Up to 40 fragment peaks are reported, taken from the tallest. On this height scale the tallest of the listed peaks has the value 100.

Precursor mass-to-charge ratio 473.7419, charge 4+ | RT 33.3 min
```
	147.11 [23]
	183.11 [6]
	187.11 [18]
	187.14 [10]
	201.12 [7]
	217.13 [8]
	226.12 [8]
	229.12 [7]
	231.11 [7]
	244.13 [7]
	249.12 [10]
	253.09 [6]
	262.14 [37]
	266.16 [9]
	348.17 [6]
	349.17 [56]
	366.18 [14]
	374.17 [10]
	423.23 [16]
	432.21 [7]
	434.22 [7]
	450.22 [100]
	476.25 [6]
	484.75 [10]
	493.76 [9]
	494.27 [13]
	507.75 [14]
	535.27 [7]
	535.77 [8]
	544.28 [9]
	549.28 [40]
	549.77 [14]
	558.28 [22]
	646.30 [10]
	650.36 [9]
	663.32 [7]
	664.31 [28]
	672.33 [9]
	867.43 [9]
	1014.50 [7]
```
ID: LN(deam)HKPFEFTLDVTSDK 95%
PTMs: deamidation on N2
Intensity explained: 71%
Cleavages seen: 12 of 15
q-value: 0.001
From protein: Larval serum protein 2 (Lsp2, Q24388)
Organism: Drosophila melanogaster
Labelled peaks:
| m/z | ion |
|---|---|
| 147.11 | y_1 |
| 262.14 | y_2 |
| 349.17 | y_3 |
| 450.22 | y_4 |
| 664.31 | y_6 |
| 229.12 | b_2 |
| 366.18 | b_3 |
| 494.27 | b_4 |
| 867.43 | b_7 |
| 434.22 | b_7 2+ |
| 1014.50 | b_8 |
| 507.75 | b_8 2+ |
| 558.28 | b_9 2+ |
| 672.33 | b_11 2+ |
| 244.13 | y_2-H2O |
| 432.21 | y_4-H2O |
| 646.30 | y_6-H2O |
| 348.17 | b_3-H2O |
| 663.32 | b_11-H2O 2+ |
| 201.12 | a_2 |
| 231.11 | internal FT-H2O |
| 249.12 | internal FT |
| 253.09 | internal N(deam)H |
| 266.16 | internal HK |
| 374.17 | internal PFE |

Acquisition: Organism(s): Drosophila melanogaster. Larval hemolymph was collected; biotinylated proteins were captured on NeutrAvidin beads, trypsin-digested and desalted on SDB tips. Peptides ran on EASY-nLC 1200 with a C18 nano column and Q Exactive in data-dependent mode, with label-free quantification. Experimental condition: material: larval hemolymph; genotype: fat body Mgat2-V5-TurboID (Golgi-targeted); treatment: wing disc ablation. Enzyme used for proteolysis: trypsin. The spectra come from Q Exactive, and fragmentation was by HCD.